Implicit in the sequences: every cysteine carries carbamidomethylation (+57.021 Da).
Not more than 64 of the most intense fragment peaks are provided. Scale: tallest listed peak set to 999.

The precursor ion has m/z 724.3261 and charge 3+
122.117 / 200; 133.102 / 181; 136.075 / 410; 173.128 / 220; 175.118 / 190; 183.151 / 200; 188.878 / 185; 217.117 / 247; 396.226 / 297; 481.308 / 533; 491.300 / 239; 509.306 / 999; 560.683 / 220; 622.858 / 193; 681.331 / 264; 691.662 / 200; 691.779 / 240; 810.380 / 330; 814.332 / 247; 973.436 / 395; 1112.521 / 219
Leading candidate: VCSHLGCPSSLYEQQSYR [90%]
Modified residues: only the fixed ones
Chemical formula: C91H139N27O31S2
Theoretical neutral mass: 2169.9572 Da
Precursor mass error: -0.3 ppm
Bond coverage: 5 of 17
Species: Mycobacterium tuberculosis
Identified fragments:
imm(Y)	136.075
y1	175.118
y5	681.331
y6	810.380
b7	814.332
y7	973.436

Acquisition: organism=Mycobacterium tuberculosis. Experimental condition: material: cells; medium: Middlebrook 7H9 with OADC; extract: whole-cell lysate, in-gel trypsin digest. Protease used: trypsin. The data come from Q Exactive.